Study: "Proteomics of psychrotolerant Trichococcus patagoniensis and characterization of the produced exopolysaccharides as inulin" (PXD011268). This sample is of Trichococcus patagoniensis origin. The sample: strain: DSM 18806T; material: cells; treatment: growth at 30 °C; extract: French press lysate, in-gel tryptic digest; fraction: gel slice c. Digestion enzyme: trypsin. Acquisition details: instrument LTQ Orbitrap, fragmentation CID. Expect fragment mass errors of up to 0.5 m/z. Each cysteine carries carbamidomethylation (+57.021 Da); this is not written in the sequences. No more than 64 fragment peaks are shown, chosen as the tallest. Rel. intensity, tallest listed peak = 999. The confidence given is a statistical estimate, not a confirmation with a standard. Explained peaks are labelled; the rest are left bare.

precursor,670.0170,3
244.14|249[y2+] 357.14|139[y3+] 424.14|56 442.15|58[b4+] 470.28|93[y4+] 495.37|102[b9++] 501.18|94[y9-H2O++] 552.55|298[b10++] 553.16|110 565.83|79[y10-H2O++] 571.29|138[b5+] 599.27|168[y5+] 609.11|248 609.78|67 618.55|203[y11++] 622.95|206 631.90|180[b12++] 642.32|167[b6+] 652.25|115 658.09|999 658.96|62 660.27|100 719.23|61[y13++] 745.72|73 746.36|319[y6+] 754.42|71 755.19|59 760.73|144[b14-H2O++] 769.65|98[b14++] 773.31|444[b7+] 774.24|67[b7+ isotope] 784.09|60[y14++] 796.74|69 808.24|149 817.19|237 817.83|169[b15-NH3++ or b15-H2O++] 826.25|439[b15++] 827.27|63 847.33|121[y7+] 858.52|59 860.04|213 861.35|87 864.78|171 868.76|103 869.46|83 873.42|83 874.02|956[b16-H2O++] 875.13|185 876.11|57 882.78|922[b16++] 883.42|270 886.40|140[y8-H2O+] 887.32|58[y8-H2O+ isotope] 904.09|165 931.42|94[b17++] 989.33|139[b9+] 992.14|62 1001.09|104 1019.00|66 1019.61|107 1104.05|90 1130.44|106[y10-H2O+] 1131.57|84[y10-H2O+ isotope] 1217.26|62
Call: LKSIEAMSEDGTFELLPK
How sure: firm, 99%
Modified residues: none
Mass error: +2.8 ppm
Cleavages seen: 13 of 17
Protein match: Small ribosomal subunit protein uS2 (rpsB, A0A2T5IKB4)
Order not fixed by the main ion series: L1-I4, S8-E9